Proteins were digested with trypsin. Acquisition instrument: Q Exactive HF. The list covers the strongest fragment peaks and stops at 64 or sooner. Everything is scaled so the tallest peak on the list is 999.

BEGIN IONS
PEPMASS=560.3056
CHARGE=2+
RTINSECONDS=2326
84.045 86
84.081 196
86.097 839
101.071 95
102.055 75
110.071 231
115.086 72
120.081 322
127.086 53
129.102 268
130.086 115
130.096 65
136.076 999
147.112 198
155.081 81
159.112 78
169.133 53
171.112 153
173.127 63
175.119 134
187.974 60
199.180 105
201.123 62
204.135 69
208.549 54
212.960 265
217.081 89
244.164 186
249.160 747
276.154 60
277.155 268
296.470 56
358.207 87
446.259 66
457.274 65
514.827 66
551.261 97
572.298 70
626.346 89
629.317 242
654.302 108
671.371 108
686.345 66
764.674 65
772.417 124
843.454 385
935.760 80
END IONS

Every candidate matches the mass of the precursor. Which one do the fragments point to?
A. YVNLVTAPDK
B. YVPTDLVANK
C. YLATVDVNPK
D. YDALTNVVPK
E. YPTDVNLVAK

C, i.e. YLATVDVNPK. b and y ions with a match: 1 for A, 1 for B, 9 for C, 2 for D and 1 for E.

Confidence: almost certain, 99%
Fragment matches: 136.076 is Y immonium; 86.097 is L/I immonium; 249.160 is a2; 843.454 is y8; 277.155 is b2; 129.102 is y1-18; 147.112 is y1; 84.081 is K-17 immonium; 244.164 is y2; 772.417 is y7; 130.086 is y1-17; 671.371 is y6; 358.207 is y3; 572.298 is y5; 457.274 is y4; 173.127 is internal TV-28; 201.123 is internal TV